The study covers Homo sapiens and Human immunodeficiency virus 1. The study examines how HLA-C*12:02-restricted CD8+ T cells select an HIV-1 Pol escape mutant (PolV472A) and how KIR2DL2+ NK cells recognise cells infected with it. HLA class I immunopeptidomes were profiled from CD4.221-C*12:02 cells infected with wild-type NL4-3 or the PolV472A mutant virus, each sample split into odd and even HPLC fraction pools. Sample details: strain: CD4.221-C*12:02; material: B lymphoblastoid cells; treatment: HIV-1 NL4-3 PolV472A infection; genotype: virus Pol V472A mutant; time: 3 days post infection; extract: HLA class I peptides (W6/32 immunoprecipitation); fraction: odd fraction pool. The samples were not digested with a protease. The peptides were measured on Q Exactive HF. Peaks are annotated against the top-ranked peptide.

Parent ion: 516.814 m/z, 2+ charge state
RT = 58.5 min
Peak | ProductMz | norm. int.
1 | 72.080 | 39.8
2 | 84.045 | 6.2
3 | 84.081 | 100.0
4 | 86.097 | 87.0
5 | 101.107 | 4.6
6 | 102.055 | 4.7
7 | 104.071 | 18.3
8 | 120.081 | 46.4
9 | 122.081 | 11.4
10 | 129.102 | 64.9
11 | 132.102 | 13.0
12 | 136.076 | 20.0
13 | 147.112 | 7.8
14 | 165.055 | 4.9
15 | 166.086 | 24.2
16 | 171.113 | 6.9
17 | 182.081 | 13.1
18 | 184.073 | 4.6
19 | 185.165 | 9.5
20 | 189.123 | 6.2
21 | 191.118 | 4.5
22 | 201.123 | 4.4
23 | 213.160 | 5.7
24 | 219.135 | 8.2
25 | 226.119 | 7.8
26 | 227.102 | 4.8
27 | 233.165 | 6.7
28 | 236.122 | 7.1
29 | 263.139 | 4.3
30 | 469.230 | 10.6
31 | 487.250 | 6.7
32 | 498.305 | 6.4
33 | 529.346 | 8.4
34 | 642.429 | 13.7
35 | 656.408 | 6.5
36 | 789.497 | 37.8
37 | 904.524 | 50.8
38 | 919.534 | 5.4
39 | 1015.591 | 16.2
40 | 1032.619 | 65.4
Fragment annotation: y1 132.10, y2 189.12, y5 529.35, y6 642.43, y7 789.50, y8 904.52, y2-H2O 171.11, b2-H2O 226.12, b2-NH3 227.10, b4-NH3 487.25, a1 101.11, precursor 1032.62, imm(K-NH3) 84.08, imm(L/I) 86.10, imm(F) 120.08
Peptide: KDFLRIAGL, secure, 99%
Modified residues: none | Monoisotopic mass: 1031.6128 Da | Backbone bonds with an ion: 6 of 8 | Observed mass: 1031.613 Da